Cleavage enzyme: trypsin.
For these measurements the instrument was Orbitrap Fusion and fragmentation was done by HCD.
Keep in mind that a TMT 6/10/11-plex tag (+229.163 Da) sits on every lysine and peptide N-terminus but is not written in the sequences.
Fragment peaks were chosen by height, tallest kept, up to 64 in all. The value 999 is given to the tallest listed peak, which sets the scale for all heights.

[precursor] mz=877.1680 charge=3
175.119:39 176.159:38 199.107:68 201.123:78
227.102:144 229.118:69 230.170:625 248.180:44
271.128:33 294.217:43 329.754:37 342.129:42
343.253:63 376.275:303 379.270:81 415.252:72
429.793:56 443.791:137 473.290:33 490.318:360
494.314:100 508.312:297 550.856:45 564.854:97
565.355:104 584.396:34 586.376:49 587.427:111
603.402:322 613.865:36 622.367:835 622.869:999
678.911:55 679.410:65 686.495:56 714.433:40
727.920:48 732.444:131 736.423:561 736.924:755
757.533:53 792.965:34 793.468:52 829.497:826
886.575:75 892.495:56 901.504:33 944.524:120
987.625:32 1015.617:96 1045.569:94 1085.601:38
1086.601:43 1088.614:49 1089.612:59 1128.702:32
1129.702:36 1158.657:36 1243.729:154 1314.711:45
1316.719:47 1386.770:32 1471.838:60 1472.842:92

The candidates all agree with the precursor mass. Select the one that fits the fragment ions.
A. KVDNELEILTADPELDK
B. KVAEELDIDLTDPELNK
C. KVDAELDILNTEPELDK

B.

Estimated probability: 0.99
Peaks accounted for:
199.107,internal-PE-CO
201.123,internal-LD-CO
227.102,internal-PE
229.118,internal-LD
230.170,whole tag
294.217,b1++
342.129,internal-DPE
376.275,y1
379.270,b3++
415.252,y5++
443.791,b4++
473.290,y2-NH3
490.318,y2
508.312,b5++
564.854,b6++
565.355,b6++ isotope
586.376,y3-NH3
587.427,b1
603.402,y3
622.367,b7++
622.869,b7++ isotope
678.911,b8++
679.410,b8++ isotope
686.495,b2
714.433,y4-H2O
732.444,y4
736.423,b9++
736.924,b9++ isotope
757.533,b3
792.965,b10++
793.468,b10++ isotope
829.497,y5
886.575,b4
892.495,b12-NH3++
944.524,y6
987.625,a5
1015.617,b5
1045.569,y7
1128.702,b6
1129.702,b6 isotope
1158.657,y8
1243.729,b7
1386.770,y10
1471.838,b9
1472.842,b9 isotope